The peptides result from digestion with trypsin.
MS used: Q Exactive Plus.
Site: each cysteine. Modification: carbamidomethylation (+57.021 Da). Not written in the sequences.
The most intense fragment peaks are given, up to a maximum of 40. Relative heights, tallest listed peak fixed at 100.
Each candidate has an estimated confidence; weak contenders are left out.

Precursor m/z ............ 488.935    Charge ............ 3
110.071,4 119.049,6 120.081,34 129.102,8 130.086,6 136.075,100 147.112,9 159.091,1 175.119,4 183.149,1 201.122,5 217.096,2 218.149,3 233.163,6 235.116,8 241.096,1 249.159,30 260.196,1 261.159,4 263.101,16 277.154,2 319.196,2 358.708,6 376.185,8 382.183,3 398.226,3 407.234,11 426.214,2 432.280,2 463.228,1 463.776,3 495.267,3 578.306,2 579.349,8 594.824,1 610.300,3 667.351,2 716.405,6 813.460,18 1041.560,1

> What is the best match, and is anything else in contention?
YLFDLPHFLTAK
Estimated confidence: confident
Competing matches: none

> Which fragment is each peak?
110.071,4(imm H) 119.049,6(unknown) 120.081,34(imm F) 129.102,8(y(1)-H2O) 130.086,6(y(1)-NH3) 136.075,100(imm Y) 147.112,9(y(1)) 159.091,1(unknown) 175.119,4(unknown) 183.149,1(unknown) 201.122,5(y(2)-NH3) 217.096,2(unknown) 218.149,3(y(2)) 233.163,6(int LF-CO) 235.116,8(unknown) 241.096,1(unknown) 249.159,30(a(2)) 260.196,1(unknown) 261.159,4(int LF) 263.101,16(int FD) 277.154,2(b(2)) 319.196,2(y(3)) 358.708,6(y(6) 2+) 376.185,8(int LFD) 382.183,3(unknown) 398.226,3(y(7)-H2O 2+) 407.234,11(y(7) 2+) 426.214,2(unknown) 432.280,2(y(4)) 463.228,1(int DLPH) 463.776,3(y(8) 2+) 495.267,3(int LPHF) 578.306,2(unknown) 579.349,8(y(5)) 594.824,1(y(10) 2+) 610.300,3(unknown) 667.351,2(int PHFLTA) 716.405,6(y(6)) 813.460,18(y(7)) 1041.560,1(y(9))

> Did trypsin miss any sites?
No missed sites.